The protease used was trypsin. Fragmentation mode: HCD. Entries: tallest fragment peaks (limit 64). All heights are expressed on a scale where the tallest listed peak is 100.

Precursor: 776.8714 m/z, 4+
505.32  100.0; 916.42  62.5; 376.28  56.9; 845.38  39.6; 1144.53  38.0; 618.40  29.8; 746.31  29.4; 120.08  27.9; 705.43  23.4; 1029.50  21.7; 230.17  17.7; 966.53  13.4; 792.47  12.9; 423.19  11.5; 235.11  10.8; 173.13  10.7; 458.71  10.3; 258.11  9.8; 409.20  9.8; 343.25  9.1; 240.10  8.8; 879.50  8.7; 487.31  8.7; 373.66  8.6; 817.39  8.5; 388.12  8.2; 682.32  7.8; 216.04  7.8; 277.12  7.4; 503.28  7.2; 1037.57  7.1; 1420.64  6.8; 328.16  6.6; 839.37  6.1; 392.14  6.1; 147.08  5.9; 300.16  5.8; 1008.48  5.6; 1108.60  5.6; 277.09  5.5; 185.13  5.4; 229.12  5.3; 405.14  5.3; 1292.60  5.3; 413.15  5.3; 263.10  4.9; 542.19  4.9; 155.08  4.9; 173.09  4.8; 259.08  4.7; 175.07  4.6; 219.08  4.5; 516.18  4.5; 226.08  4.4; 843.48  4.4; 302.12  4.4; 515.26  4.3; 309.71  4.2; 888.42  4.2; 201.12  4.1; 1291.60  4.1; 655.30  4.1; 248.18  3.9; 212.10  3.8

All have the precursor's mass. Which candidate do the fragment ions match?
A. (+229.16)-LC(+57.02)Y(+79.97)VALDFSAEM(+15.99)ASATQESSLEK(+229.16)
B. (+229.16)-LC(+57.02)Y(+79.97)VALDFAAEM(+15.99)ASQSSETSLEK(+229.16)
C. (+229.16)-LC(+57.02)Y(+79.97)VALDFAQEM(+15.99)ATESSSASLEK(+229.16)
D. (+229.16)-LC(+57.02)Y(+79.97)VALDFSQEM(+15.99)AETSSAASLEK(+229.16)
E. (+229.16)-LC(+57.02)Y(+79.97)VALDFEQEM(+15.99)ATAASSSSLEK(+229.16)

Best fit: E

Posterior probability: 99%
Explained peaks:
- 120.08: immonium F
- 147.08: internal SS-CO
- 155.08: internal AT-H2O
- 173.09: internal AT
- 173.13: internal SL-CO
- 175.07: internal SS
- 185.13: internal AL
- 201.12: internal SL
- 216.04: immonium Y(ph)
- 219.08: internal M(+15.99)A
- 229.12: internal LD
- 230.17: cleaved tag
- 235.11: internal DF-CO
- 240.10: internal EQ-H2O
- 258.11: internal EQ
- 259.08: internal EM(+15.99)-H2O
- 263.10: internal DF
- 277.09: internal EM(+15.99)
- 277.12: internal FE
- 300.16: internal ALD
- 309.71: y3^2+
- 343.25: b1
- 376.28: y1
- 392.14: internal DFE
- 405.14: internal QEM(+15.99)
- 487.31: y2-H2O
- 503.28: b2
- 505.32: y2
- 618.40: y3
- 705.43: y4
- 746.31: b3
- 792.47: y5
- 817.39: a4
- 845.38: b4
- 879.50: y6
- 888.42: a5
- 916.42: b5
- 966.53: y7
- 1029.50: b6
- 1037.57: y8
- 1108.60: y9
- 1144.53: b7
- 1291.60: b8
- 1292.60: y21-H2O^2+
- 1420.64: b9